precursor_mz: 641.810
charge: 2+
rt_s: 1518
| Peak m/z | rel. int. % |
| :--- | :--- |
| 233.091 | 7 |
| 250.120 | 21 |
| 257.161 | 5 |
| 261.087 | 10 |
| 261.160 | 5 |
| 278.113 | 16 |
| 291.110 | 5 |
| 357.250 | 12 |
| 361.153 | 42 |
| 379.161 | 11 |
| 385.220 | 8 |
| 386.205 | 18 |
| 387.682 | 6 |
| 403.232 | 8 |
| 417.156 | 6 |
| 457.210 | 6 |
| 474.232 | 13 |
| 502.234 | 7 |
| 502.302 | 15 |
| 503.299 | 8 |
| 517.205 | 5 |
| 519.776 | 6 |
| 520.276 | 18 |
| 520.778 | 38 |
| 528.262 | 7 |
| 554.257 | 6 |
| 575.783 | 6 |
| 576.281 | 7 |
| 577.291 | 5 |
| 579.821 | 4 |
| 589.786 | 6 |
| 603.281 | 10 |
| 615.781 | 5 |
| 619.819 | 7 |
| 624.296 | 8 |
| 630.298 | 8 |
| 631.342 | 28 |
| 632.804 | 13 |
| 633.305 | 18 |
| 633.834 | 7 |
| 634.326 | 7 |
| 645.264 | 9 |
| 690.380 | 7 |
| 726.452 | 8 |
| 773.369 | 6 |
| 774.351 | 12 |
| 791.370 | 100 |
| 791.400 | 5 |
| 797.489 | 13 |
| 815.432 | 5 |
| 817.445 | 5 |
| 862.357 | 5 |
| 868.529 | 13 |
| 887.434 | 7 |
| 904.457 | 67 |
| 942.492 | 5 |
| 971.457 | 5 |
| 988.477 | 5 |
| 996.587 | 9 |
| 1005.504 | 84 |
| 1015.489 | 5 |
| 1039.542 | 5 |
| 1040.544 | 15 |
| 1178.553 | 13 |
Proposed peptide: NYTIC(+57.02)EVQQK
Probability: 99%
Next best: none
Modified residues: carbamidomethylation on C5
Theoretical neutral mass: 1281.6023 Da
Intensity explained: 62%
Cleavages seen: 6 of 9
Order not fixed by the main ion series: N1-Y2, Q8-K10
Peak identities:
250.120 → a2
257.161 → y2-H2O
261.087 → b2-NH3
278.113 → b2
361.153 → b3-H2O
379.161 → b3
385.220 → y3-H2O
386.205 → y3-NH3
403.232 → y3
474.232 → b4-H2O
502.234 → IC(+57.02)EV internal
502.302 → y4
517.205 → C(+57.02)EVQ internal
575.783 → y9-H2O++
576.281 → y9-NH3++
631.342 → y5
632.804 → parent-H2O++
633.305 → parent-H2O++ iso1
773.369 → y6-H2O
774.351 → y6-NH3
791.370 → y6
887.434 → y7-NH3
904.457 → y7
988.477 → y8-NH3
1005.504 → y8

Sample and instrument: The biological material was derived from Adineta vaga. The proteins had been digested by trypsin. The instrument in this experiment was timsTOF Pro.